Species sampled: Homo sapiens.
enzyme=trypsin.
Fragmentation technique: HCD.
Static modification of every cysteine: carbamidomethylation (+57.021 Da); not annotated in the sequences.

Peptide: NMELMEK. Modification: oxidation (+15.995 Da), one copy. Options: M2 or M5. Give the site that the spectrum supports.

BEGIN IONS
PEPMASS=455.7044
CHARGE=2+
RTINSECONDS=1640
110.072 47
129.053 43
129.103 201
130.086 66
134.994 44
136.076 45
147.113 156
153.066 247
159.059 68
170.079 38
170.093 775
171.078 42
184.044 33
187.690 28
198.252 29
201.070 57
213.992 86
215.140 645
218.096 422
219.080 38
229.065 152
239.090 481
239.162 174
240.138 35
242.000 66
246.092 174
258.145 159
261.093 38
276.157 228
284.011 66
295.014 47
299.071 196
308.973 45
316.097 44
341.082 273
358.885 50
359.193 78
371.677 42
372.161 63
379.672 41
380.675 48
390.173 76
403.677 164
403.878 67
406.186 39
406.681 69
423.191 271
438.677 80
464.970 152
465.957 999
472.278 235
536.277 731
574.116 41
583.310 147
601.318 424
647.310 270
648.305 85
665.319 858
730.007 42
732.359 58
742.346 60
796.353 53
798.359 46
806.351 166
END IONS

M5 bears the modification, and the peptide is NMELM(ox)EK. What is seen for y3 at 423.191, y4 at 536.277 and y5 at 665.319 fits M5 and does not fit M2.

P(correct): 99%
Labelled peaks:
* 147.113 = y1
* 276.157 = y2
* 423.191 = y3
* 536.277 = y4
* 665.319 = y5
* 796.353 = y6
* 246.092 = b2
* 129.103 = y1-H2O
* 130.086 = y1-NH3
* 258.145 = y2-H2O
* 359.193 = y3-CH4SO
* 472.278 = y4-CH4SO
* 601.318 = y5-CH4SO
* 647.310 = y5-H2O
* 732.359 = y6-CH4SO
* 390.173 = y6-NH3 2+
* 229.065 = b2-NH3
* 218.096 = a2